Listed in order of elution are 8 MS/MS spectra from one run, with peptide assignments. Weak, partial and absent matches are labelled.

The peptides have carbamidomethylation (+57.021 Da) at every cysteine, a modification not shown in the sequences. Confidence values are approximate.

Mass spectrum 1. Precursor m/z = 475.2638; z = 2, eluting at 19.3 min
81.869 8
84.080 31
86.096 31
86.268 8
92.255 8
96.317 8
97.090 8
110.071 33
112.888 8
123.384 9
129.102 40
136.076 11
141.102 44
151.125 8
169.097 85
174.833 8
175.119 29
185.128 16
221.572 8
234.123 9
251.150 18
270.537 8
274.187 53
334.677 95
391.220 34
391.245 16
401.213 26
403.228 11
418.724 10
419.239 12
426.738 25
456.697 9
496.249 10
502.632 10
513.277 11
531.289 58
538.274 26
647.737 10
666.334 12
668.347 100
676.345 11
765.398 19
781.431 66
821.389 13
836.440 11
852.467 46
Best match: unidentified

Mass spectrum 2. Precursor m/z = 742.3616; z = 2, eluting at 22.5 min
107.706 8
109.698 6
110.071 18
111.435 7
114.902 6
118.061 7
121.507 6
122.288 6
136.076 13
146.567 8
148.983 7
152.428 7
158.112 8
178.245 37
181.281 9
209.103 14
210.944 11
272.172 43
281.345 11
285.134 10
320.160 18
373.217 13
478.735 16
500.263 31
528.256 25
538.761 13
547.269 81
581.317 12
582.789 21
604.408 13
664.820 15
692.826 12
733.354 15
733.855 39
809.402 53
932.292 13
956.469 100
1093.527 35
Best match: unidentified

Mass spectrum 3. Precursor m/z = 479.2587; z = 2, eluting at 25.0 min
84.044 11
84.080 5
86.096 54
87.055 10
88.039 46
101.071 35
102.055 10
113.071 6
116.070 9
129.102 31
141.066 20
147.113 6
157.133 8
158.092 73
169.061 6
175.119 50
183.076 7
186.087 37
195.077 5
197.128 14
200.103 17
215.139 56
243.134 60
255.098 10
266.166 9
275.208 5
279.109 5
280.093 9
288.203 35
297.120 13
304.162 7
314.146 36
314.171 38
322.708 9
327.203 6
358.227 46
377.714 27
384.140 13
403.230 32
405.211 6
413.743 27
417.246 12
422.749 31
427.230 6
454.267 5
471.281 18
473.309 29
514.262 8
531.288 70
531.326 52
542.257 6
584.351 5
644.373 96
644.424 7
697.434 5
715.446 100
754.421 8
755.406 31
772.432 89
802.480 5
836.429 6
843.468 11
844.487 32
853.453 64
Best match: NAIQDIAGR
Chance of being right: 0.25
Assigned peaks: 84.044 (Imm-Q-NH3); 86.096 (Imm-L/I); 87.055 (a1); 88.039 (Imm-D); 101.071 (Imm-Q); 158.092 (a2); 169.061 (b2-NH3); 175.119 (y1); 186.087 (b2); 377.714 (y7-H2O(2+)); 427.230 (b4); 514.262 (y5-NH3); 531.288 (y5); 542.257 (b5); 754.421 (y7-H2O); 755.406 (y7-NH3); 772.432 (y7); 843.468 (y8)

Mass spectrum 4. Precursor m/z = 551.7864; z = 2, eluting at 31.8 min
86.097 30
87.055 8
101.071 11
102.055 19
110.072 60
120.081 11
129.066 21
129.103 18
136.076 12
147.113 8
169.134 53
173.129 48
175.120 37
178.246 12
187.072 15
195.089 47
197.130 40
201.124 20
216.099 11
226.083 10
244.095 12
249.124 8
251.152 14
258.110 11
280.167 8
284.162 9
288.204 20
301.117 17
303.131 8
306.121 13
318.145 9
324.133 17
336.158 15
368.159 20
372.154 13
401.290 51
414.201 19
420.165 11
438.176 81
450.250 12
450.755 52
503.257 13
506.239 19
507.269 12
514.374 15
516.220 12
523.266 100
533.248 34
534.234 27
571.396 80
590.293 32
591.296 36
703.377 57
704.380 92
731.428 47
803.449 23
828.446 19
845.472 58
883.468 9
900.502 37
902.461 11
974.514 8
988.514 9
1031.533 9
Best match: no peptide assigned

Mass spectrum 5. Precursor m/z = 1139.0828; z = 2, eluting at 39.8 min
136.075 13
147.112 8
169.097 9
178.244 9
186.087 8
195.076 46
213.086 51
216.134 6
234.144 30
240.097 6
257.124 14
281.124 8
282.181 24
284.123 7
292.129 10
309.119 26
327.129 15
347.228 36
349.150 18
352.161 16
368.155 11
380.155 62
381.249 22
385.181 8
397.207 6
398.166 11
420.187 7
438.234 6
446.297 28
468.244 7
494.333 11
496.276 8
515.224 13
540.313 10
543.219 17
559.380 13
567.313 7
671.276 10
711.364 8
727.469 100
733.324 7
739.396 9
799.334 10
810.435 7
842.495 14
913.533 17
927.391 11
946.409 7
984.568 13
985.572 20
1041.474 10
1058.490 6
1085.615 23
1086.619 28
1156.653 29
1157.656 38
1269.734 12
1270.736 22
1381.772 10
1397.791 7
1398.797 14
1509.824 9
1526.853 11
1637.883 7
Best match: unknown

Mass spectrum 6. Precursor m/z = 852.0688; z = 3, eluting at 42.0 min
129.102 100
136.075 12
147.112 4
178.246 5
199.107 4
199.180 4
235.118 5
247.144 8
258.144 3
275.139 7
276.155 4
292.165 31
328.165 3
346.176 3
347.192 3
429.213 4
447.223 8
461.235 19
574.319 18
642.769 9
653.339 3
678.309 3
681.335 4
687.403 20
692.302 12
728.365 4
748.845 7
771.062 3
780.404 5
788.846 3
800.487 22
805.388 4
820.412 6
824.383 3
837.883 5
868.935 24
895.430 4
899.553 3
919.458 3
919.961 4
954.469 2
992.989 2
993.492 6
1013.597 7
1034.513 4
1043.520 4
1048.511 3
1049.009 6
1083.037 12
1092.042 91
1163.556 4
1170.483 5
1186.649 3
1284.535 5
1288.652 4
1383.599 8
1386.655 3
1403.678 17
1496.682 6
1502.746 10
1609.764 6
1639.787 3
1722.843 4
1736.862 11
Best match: KQMNQSTKPICGICM(+15.99)GNQLMAK
Chance of being right: 0.30
Lower-ranked matches: KQMNQSTKPICGICMGNQLM(+15.99)AK (0.15)
Too few site-determining ions to place the modification firmly.
Assigned peaks under the best match: 147.112 (y1); 868.935 (y15(2+)); 919.458 (y16(2+)); 919.961 (y16(2+) M+1); 954.469 (y17-NH3(2+)); 1736.862 (y15)

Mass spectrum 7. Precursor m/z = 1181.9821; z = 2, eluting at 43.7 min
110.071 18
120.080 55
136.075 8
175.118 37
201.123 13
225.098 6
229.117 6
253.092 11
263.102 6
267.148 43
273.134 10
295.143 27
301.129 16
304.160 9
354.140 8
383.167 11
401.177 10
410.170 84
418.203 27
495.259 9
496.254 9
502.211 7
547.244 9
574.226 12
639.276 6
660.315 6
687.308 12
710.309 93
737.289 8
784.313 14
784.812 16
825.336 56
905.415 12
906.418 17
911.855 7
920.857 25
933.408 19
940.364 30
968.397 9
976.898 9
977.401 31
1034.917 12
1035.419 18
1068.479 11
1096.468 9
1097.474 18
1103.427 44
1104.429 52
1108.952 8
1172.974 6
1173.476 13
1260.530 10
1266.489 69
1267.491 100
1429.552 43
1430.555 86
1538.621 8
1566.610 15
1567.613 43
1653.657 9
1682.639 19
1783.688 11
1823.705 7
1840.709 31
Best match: FFDIGTDHYYYDDYENER as its M+1 isotope
Chance of being right: 0.90
Assigned peaks: 110.071 (Imm-H); 120.080 (Imm-F); 136.075 (Imm-Y); 175.118 (y1); 201.123 (internal-DI-CO); 225.098 (internal-DH-CO); 229.117 (internal-DI); 253.092 (internal-DH); 263.102 (internal-FD); 267.148 (a2); 273.134 (internal-HY-CO); 295.143 (b2); 301.129 (internal-HY); 304.160 (y2); 354.140 (internal-TDH); 401.177 (y3-NH3); 410.170 (b3); 418.203 (y3); 547.244 (y4); 710.309 (y5); 825.336 (y6); 905.415 (a8); 906.418 (a8 M+1); 933.408 (b8); 940.364 (y7); 976.898 (y15(2+)); 977.401 (y15(2+) M+1); 1068.479 (a9); 1096.468 (b9); 1097.474 (b9 M+1); 1103.427 (y8); 1104.429 (y8 M+1); 1172.974 (parent-NH3(2+)); 1173.476 (parent-NH3(2+) M+1); 1266.489 (y9); 1267.491 (y9 M+1); 1429.552 (y10); 1430.555 (y10 M+1); 1566.610 (y11); 1567.613 (y11 M+1)

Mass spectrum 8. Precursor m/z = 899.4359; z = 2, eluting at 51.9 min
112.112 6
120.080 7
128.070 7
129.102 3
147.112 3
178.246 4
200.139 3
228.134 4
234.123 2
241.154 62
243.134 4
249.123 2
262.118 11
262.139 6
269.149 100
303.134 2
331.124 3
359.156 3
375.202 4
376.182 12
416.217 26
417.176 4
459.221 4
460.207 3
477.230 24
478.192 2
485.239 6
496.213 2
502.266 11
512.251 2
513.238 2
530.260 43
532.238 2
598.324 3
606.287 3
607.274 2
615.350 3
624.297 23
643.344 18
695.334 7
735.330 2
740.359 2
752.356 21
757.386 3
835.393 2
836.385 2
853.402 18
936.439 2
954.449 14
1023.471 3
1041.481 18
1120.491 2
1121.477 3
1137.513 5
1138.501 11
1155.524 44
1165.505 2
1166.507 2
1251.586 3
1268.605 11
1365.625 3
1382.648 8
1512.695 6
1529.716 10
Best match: not identified

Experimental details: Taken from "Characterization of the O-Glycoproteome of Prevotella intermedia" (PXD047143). Taxon: Prevotella intermedia ATCC 25611 = DSM 20706. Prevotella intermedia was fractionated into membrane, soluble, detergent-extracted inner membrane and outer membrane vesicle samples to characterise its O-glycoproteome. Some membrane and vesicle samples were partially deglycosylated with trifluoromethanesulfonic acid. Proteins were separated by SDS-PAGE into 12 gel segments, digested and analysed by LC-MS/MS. Recorded for this sample: strain: ATCC 25611. The proteins underwent trypsin digestion. Measured on Orbitrap Fusion Lumos.